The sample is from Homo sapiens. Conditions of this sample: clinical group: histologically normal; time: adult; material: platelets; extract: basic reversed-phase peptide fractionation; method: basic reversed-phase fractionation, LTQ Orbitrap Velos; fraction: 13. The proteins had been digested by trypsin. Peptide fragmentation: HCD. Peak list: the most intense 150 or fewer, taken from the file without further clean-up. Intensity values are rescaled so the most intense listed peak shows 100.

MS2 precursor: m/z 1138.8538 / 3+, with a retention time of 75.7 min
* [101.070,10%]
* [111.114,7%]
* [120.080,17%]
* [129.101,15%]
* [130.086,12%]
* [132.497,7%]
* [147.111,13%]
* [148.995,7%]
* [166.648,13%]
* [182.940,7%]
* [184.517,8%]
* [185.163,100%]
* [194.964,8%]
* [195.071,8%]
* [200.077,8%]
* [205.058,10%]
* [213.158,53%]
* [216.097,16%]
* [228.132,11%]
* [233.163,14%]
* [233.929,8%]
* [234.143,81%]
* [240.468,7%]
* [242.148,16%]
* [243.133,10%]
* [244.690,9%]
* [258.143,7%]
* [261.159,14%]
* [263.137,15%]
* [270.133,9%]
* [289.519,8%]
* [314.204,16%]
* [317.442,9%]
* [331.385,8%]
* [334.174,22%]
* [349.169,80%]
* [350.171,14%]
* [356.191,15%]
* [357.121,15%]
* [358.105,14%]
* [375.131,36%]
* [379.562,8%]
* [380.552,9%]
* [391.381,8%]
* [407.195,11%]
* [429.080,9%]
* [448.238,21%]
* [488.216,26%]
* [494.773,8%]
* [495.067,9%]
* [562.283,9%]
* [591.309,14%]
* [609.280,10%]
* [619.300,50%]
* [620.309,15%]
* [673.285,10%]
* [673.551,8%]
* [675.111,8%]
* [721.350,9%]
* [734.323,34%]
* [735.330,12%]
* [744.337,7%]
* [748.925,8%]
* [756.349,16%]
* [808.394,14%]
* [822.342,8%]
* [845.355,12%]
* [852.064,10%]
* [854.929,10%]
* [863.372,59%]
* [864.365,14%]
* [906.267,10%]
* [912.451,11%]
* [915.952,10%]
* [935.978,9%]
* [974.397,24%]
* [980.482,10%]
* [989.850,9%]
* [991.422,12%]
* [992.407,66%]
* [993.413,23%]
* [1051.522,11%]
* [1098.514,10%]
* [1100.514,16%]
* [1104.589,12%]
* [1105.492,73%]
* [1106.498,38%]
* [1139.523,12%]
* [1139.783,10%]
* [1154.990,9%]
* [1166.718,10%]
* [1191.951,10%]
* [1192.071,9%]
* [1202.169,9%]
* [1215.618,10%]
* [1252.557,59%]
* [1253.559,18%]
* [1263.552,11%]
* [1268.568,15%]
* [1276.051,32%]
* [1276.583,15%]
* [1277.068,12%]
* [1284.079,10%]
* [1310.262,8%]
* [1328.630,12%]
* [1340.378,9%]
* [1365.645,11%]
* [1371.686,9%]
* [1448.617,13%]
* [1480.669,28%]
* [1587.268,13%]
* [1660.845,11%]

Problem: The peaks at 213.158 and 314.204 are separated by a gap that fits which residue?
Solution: The two peaks differ by 101.046; this matches threonine (T), residue mass 101.048.

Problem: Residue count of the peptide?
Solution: 30 amino acid residues.

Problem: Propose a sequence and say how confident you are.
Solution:
#1 IVTNYFSAHDNDANLQMDIFLEEDGNVN(+0.98)SK (98%)

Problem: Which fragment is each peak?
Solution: 101.07 -> Q immonium; 120.08 -> F immonium; 129.10 -> y(1)-H2O; 130.09 -> y(1)-NH3; 147.11 -> y(1); 185.16 -> a(2); 213.16 -> b(2); 216.10 -> TN internal; 228.13 -> NL internal; 233.16 -> IF-CO internal; 234.14 -> y(2); 242.15 -> LQ internal; 243.13 -> LE internal; 261.16 -> IF internal; 314.20 -> b(3); 349.17 -> y(3); 350.17 -> y(3) 13C; 356.19 -> NLQ internal; 375.13 -> QMD internal; 448.24 -> y(4); 488.22 -> LQMD internal; 562.28 -> y(5); 591.31 -> b(5); 619.30 -> y(6); 620.31 -> y(6) 13C; 721.35 -> b(6)-NH3; 734.32 -> y(7); 735.33 -> y(7) 13C; 845.36 -> y(8)-H2O; 863.37 -> y(8); 974.40 -> y(9)-H2O; 992.41 -> y(9); 993.41 -> y(9) 13C; 1105.49 -> y(10); 1106.50 -> y(10) 13C; 1252.56 -> y(11); 1253.56 -> y(11) 13C; 1276.58 -> b(22)^2+; 1365.65 -> y(12); 1448.62 -> b(13); 1480.67 -> y(13)

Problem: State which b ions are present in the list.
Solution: b2, b3, b5, b13 and b22.

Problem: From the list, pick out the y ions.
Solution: y1, y2, y3, y4, y5, y6, y7, y8, y9, y10, y11, y12 and y13.